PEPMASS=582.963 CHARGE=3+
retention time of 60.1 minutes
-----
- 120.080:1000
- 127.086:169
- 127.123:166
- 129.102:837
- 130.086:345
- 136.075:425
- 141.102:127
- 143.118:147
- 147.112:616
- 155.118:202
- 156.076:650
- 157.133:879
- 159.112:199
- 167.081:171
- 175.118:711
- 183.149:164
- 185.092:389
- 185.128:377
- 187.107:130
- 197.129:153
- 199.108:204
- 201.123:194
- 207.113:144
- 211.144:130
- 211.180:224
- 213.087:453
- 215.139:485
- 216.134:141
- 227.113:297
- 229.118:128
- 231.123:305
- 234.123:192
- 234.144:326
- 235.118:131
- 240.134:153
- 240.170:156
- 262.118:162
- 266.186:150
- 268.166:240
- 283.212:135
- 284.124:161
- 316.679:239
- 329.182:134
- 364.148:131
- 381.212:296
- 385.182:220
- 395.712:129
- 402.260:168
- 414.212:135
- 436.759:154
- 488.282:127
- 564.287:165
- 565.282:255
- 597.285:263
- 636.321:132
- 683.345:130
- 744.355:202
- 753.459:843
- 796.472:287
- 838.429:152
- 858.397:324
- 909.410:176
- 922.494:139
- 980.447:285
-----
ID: [Delta:H(2)C(2)]-KKHPDASVNFSEFSK
Probability correct: 0.70
Alternative assignments: something unlisted, 0.30
Observed mass: 1745.867 Da
Identified fragments:
imm(F): 120.08
y1-H2O: 129.10
y1: 147.11
y1-NH3: 130.09
y2: 234.14
y7: 858.40
y3: 381.21
y5: 597.29
b5^2: 316.68
b1: 155.12
y6: 744.36
b3-H2O: 402.26
a1: 127.12
int. PDA: 284.12
b2-NH3: 266.19
y2-H2O: 216.13
b2: 283.21
int. FSE: 364.15
b7^2: 395.71

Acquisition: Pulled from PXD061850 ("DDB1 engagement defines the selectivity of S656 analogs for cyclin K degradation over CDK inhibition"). Derived from Homo sapiens. Conditions of this sample: strain: OCI-AML5; material: cells. Enzyme used for proteolysis: trypsin. Run on Q Exactive HF, fragmented with HCD.